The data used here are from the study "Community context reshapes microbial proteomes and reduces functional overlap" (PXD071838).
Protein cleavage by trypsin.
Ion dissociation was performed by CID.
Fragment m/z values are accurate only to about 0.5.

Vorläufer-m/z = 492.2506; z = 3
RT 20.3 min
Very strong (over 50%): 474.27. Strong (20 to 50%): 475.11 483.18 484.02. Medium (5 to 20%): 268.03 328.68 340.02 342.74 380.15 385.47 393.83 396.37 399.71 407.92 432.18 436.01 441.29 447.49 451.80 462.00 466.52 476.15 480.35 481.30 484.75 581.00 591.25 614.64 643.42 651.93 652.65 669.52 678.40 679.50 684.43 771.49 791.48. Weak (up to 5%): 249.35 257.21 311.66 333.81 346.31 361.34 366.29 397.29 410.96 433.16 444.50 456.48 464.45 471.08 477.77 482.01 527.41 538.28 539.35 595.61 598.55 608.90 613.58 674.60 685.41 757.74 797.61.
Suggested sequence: IKEGNAAISDEEAK (90%)
Error: -0.8 ppm | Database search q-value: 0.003 | Protein match: Arginine--tRNA ligase (argS, A0A1M5ZLJ9) | Location: 416-429
Peak labels: [(591.25, "y(5)"), (678.40, "y(6)"), (340.02, "y(6)(2+)"), (791.48, "y(7)"), (396.37, "y(7)(2+)"), (684.43, "b(7)"), (797.61, "b(8)"), (399.71, "b(8)(2+)"), (679.50, "y(6) isotope")]